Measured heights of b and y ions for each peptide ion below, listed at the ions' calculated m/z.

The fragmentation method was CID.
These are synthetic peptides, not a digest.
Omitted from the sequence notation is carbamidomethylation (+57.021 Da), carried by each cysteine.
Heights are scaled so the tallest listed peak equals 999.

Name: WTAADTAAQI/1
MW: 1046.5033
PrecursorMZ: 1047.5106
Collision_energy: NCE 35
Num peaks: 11
359.17 30 b3
430.21 40 b4
503.28 40 y5
545.24 40 b5
618.31 30 y6
646.28 100 b6
689.35 90 y7
717.32 270 b7
760.38 120 y8
788.36 370 b8
916.42 999 b9